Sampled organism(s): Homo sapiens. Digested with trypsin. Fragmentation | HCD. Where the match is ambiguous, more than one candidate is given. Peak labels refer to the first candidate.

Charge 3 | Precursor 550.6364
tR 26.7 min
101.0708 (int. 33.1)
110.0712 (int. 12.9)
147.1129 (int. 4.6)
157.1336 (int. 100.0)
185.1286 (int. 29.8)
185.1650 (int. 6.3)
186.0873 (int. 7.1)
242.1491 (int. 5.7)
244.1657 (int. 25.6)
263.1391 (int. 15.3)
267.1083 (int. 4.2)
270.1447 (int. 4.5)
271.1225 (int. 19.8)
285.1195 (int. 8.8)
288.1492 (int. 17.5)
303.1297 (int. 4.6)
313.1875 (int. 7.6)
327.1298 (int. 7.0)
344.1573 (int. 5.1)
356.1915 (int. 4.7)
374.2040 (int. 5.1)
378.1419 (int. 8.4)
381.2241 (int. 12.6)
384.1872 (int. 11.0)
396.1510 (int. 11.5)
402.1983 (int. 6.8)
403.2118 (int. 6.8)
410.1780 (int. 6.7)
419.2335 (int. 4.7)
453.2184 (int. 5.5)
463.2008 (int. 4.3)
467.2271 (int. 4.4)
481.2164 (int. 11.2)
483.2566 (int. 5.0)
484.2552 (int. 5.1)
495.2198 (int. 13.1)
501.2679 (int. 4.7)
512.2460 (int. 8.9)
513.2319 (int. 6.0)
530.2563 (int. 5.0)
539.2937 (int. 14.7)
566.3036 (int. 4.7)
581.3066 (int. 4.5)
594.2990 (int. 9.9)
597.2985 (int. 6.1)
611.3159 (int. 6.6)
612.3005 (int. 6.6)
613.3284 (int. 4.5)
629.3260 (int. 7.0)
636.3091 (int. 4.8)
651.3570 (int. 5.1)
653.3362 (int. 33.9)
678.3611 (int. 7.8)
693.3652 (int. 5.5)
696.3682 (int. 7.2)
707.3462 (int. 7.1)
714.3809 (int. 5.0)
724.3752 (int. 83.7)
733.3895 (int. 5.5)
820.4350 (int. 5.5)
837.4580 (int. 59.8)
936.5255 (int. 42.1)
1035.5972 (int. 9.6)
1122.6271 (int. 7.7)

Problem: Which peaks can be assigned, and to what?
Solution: 101.07 Imm-Q, 110.07 Imm-H, 147.11 y1, 157.13 a2, 185.13 b2, 186.09 int(QG), 242.15 int(LQ), 244.17 y2, 303.13 int(GGTS), 313.19 b3, 344.16 int(QGGT), 356.19 int(LQGG), 381.22 y3, 410.18 int(NGTH), 419.23 y8++, 539.29 y5, 597.30 b7-H2O, 636.31 y6-NH3, 653.34 y6, 696.37 b8-H2O, 707.35 y7-NH3, 714.38 b8, 724.38 y7, 733.39 y15++, 820.44 y8-NH3, 837.46 y8, 936.53 y9, 1035.60 y10, 1122.63 y11

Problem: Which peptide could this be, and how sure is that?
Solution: ALQGGTSVVIANGTHPK - 99%

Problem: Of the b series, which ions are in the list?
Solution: b2, b3 and b8.

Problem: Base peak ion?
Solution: The signal at m/z 157.1336 is annotated a2: the first 2 residues (AL), charge 1+, minus CO.

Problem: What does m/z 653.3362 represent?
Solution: Peak at m/z 653.3362, assigned y6: the last 6 residues (NGTHPK), charge 1+.

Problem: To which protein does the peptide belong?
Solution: Delta-1-pyrroline-5-carboxylate synthase (ALDH18A1, P54886), residues 318 to 334.